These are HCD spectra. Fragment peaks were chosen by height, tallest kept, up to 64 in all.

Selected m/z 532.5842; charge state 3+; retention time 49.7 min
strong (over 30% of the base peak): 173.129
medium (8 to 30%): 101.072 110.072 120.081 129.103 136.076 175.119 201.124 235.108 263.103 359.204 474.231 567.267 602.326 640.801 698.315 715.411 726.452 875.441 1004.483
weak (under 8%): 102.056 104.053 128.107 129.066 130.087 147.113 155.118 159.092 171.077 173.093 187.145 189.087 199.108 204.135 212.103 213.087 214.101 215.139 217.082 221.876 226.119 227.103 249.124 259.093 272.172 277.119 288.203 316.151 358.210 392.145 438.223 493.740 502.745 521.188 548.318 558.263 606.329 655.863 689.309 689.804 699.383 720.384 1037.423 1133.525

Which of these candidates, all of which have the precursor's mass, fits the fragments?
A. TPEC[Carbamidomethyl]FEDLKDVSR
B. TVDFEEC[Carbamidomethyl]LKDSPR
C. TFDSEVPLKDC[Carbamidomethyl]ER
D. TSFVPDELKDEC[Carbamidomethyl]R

Best fit: B

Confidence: very strong
Peak annotations:
| m/z | ion |
|---|---|
| 175.12 | y1 |
| 272.17 | y2 |
| 359.20 | y3 |
| 474.23 | y4 |
| 602.33 | y5 |
| 715.41 | y6 |
| 358.21 | y6++ |
| 875.44 | y7 |
| 438.22 | y7++ |
| 1004.48 | y8 |
| 502.75 | y8++ |
| 1133.53 | y9 |
| 567.27 | y9++ |
| 640.80 | y10++ |
| 698.32 | y11++ |
| 201.12 | b2 |
| 316.15 | b3 |
| 493.74 | y8-H2O++ |
| 558.26 | y9-H2O++ |
| 689.31 | y11-H2O++ |
| 689.80 | y11-NH3++ |
| 173.13 | a2 |
| 235.11 | int DF-CO |
| 249.12 | int FE-CO |
| 259.09 | int EE |
| 263.10 | int DF |
| 277.12 | int FE |
| 392.15 | int DFE |
| 521.19 | int DFEE |
| 102.06 | E immonium |
| 120.08 | F immonium |